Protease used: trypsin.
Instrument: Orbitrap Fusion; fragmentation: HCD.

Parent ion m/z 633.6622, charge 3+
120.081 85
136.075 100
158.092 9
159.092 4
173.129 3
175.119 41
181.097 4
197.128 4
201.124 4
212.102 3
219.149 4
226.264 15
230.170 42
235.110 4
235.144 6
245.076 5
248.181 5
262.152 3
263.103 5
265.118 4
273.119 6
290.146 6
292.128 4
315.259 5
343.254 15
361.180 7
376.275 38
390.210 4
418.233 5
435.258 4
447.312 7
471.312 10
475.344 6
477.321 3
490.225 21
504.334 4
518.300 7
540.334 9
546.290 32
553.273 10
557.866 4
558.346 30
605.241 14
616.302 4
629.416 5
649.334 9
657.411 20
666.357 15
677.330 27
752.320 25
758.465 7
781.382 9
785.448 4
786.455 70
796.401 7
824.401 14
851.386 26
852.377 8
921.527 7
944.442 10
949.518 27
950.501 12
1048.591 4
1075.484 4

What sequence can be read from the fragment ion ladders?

The precursor has m/z 633.6622 and charge 3+, which gives a neutral mass of 1897.965 Da.

y series from the C-terminal end, starting value H2O + H+ (19.018):
y1 175.119: +156.101 = R
y2 290.146: +115.027 = D
y3 361.180: +71.034 = A
y4 490.225: +129.045 = E
y6 752.320: +262.095 = a gap, perhaps D + F, or M + M
y7 851.386: +99.066 = V
Last y -> MH+ (whole peptide): 1047.59 = an unread stretch

b-ion series, N-terminus onward, starting at 1.007 (a proton):
b1 343.254: +342.247 = L/I with the terminal +229.16
b2 471.312: +128.058 = Q
b3 558.346: +87.034 = S
b4 657.411: +99.065 = V
b5 786.455: +129.044 = E
b6 949.518: +163.063 = Y
b7 1048.591: +99.073 = V

Combined: [TMT6plex]-LQSVEYVV<gap 262.095>EADR. These steps give only the mass of each gap. Leu and Ile weigh the same, so both are written L.

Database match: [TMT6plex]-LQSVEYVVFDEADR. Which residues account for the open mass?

262.095 Da is FD, whose residues add up to 262.095.
Calculated mass 1897.962 Da; observed 1897.965 Da.

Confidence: near certain, 99%
Assigned peaks: {"175.12": "y1", "290.15": "y2", "361.18": "y3", "181.10": "y3²⁺", "490.23": "y4", "752.32": "y6", "851.39": "y7", "343.25": "b1", "471.31": "b2", "558.35": "b3", "657.41": "b4", "786.46": "b5", "949.52": "b6", "1048.59": "b7", "158.09": "y1-NH3", "273.12": "y2-NH3", "540.33": "b3-H2O", "315.26": "a1", "629.42": "a4", "758.47": "a5", "921.53": "a6", "235.11": "int. FD-CO", "245.08": "int. DE", "263.10": "int. FD", "120.08": "imm(F)", "136.08": "imm(Y)", "230.17": "intact tag"}